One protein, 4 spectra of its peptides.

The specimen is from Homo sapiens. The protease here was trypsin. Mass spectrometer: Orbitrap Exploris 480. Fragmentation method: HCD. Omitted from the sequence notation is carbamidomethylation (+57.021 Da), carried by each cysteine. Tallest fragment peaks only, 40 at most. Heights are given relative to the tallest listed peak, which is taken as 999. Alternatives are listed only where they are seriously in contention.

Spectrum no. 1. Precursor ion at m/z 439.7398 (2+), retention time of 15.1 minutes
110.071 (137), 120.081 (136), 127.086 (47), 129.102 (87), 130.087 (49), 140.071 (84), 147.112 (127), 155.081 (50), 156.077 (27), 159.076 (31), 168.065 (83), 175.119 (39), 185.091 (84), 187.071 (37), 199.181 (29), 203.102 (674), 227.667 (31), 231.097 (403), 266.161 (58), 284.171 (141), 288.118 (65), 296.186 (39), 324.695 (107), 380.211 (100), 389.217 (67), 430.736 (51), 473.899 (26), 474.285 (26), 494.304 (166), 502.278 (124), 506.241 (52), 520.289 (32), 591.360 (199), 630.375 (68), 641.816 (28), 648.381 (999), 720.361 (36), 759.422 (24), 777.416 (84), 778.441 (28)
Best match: TEGPPLHK
Confidence: 99%
Assignments:
110.071 137 imm(H)
120.081 136 unknown
127.086 47 GP-CO internal
129.102 87 y1-H2O+
130.087 49 y1-NH3+
140.071 84 unknown
147.112 127 y1+
155.081 50 GP internal
156.077 27 unknown
159.076 31 EG-CO internal
168.065 83 unknown
175.119 39 unknown
185.091 84 unknown
187.071 37 EG internal
199.181 29 unknown
203.102 674 a2+
227.667 31 unknown
231.097 403 b2+
266.161 58 y2-H2O+
284.171 141 y2+
288.118 65 b3+
296.186 39 y5++
324.695 107 y6++
380.211 100 y7-H2O++
389.217 67 y7++
430.736 51 p-H2O++
473.899 26 unknown
474.285 26 unknown
494.304 166 y4+
502.278 124 unknown
506.241 52 unknown
520.289 32 unknown
591.360 199 y5+
630.375 68 unknown
641.816 28 unknown
648.381 999 y6+
720.361 36 unknown
759.422 24 unknown
777.416 84 y7+
778.441 28 unknown

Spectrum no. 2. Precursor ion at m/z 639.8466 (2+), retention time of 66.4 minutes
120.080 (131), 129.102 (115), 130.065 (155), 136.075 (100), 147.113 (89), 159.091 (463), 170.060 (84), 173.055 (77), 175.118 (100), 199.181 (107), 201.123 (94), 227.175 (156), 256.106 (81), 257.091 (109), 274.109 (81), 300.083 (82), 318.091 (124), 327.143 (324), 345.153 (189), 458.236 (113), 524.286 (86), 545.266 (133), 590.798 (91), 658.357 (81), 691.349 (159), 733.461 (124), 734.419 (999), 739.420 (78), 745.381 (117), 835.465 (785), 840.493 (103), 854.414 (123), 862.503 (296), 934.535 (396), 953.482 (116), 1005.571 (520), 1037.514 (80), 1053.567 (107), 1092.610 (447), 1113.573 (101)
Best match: WSAVTPLTFTR
Confidence: 99%
Assignments:
120.080 131 imm(F)
129.102 115 unknown
130.065 155 unknown
136.075 100 unknown
147.113 89 unknown
159.091 463 imm(W)
170.060 84 unknown
173.055 77 unknown
175.118 100 y1+
199.181 107 unknown
201.123 94 VT internal
227.175 156 unknown
256.106 81 b2-H2O+
257.091 109 unknown
274.109 81 unknown
300.083 82 unknown
318.091 124 unknown
327.143 324 b3-H2O+
345.153 189 b3+
458.236 113 unknown
524.286 86 y4+
545.266 133 b5+
590.798 91 unknown
658.357 81 unknown
691.349 159 unknown
733.461 124 unknown
734.419 999 y6+
739.420 78 unknown
745.381 117 unknown
835.465 785 y7+
840.493 103 unknown
854.414 123 unknown
862.503 296 unknown
934.535 396 y8+
953.482 116 unknown
1005.571 520 y9+
1037.514 80 unknown
1053.567 107 unknown
1092.610 447 y10+
1113.573 101 unknown

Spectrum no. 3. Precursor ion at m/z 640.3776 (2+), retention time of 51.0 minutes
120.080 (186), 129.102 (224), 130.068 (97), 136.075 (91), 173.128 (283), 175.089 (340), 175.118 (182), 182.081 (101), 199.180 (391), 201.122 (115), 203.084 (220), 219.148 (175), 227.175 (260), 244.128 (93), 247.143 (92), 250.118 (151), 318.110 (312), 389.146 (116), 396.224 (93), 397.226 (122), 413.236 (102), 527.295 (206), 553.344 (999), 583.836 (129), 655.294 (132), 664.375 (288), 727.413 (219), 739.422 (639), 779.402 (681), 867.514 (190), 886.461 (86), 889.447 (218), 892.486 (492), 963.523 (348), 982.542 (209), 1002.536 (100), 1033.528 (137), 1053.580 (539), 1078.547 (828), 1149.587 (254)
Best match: LIADKWPALPR
Confidence: 99%
Assignments:
120.080 186 unknown
129.102 224 unknown
130.068 97 unknown
136.075 91 unknown
173.128 283 unknown
175.089 340 unknown
175.118 182 y1+
182.081 101 unknown
199.180 391 a2+
201.122 115 unknown
203.084 220 unknown
219.148 175 unknown
227.175 260 b2+
244.128 93 unknown
247.143 92 unknown
250.118 151 unknown
318.110 312 unknown
389.146 116 unknown
396.224 93 unknown
397.226 122 unknown
413.236 102 b4+
527.295 206 y9++
553.344 999 y5+
583.836 129 y10++
655.294 132 unknown
664.375 288 unknown
727.413 219 b6+
739.422 639 y6+
779.402 681 unknown
867.514 190 y7+
886.461 86 unknown
889.447 218 unknown
892.486 492 unknown
963.523 348 unknown
982.542 209 y8+
1002.536 100 unknown
1033.528 137 unknown
1053.580 539 y9+
1078.547 828 unknown
1149.587 254 unknown

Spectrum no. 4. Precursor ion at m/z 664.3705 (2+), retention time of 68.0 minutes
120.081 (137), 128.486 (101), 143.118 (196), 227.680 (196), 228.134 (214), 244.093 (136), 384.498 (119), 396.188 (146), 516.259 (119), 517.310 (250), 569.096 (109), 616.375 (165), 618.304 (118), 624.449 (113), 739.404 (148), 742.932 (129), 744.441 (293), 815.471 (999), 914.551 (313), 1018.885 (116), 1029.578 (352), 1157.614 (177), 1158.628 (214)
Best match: GLGADVAQVTGALR
Confidence: 99%
Assignments:
120.081 137 unknown
128.486 101 unknown
143.118 196 a2+
227.680 196 unknown
228.134 214 b3+
244.093 136 GAD internal
384.498 119 unknown
396.188 146 b5-H2O+
516.259 119 unknown
517.310 250 y5+
569.096 109 unknown
616.375 165 y6+
618.304 118 unknown
624.449 113 unknown
739.404 148 unknown
742.932 129 unknown
744.441 293 y7+
815.471 999 y8+
914.551 313 y9+
1018.885 116 unknown
1029.578 352 y10+
1157.614 177 y12+
1158.628 214 unknown

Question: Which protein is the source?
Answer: Matrix metalloproteinase-9 (MMP9, P14780).

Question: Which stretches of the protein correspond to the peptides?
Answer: WSAVTPLTFTR (148-158), TEGPPLHK (426-433), LIADKWPALPR (555-565), GLGADVAQVTGALR (605-618).

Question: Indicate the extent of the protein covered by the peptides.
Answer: 44 of the 707 residues, or 6%.